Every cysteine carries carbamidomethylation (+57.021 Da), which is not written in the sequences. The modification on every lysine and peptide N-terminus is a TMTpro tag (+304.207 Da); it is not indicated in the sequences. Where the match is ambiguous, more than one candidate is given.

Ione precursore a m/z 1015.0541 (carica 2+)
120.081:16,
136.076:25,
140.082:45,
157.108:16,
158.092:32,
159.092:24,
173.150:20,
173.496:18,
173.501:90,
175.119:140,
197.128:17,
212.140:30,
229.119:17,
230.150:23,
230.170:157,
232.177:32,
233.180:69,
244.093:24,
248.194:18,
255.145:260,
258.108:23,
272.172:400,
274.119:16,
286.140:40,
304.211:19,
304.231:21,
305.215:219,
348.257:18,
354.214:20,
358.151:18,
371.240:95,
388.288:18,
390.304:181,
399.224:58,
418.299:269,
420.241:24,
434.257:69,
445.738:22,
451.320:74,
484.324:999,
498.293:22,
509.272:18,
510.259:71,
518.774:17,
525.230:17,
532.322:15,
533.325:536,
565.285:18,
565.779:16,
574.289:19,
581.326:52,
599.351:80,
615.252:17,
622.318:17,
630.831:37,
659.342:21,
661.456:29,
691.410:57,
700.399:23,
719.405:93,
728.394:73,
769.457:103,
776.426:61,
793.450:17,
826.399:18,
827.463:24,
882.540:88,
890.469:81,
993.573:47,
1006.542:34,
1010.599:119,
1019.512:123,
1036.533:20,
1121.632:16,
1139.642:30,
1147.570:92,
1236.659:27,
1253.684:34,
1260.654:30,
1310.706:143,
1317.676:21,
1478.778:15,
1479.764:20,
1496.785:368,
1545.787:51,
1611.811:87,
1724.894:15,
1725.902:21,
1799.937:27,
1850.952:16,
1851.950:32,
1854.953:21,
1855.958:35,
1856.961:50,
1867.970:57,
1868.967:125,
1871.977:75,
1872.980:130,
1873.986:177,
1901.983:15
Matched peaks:
y1 +R 175.12
y2 +P 272.17
y3 +V 371.24
y4 +L 484.32
y5 +D 599.35
y7 +GL 769.46
y8 +L 882.54
y9 +Q 1010.60
y10 +E 1139.64
y11 +N 1253.68
y12 +G 1310.71
y13 +W 1496.79
y14 +D 1611.81
b1 +L 418.30
b2 +D 533.33
b3 +W 719.41
b4 +G 776.43
b5 +N 890.47
b6 +E 1019.51
b7 +Q 1147.57
b8 +L 1260.65
b9 +G 1317.68
b11 +LD 1545.79
y1-H2O 157.11
y1-NH3 158.09
y2-NH3 255.15
y3-NH3 354.21
y9-NH3 993.57
y10-H2O 1121.63
y11-NH3 1236.66
y13-H2O 1478.78
y13-NH3 1479.76
a1 390.30
a3 691.41
p-NH3++ 1006.54
internal-VP 197.13
internal-LD 229.12
internal-NE 244.09
internal-EQ 258.11
internal-GLD 286.14
internal-WGN 358.15
internal-LGLD 399.22
Imm-W 159.09
tag ion 305.22
Top candidate: LDWGNEQLGLDLVPR
Confidence: confident, 99%
Modifications: only the fixed ones; Monoisotopic mass: 2028.0965 Da; Precursor error: -1.4 ppm; Backbone bonds with an ion: 14 of 14; Source protein: Dedicator of cytokinesis protein 4 (Dock4, A0A8I5ZNR8); Protein's organism: Rattus norvegicus; Measured neutral mass: 2028.094 Da; Residues the ladder does not order: none

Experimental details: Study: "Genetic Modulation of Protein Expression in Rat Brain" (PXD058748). Sample origin: Rattus norvegicus. Proteins were digested with trypsin. Spectra were recorded on Orbitrap Fusion using HCD fragmentation.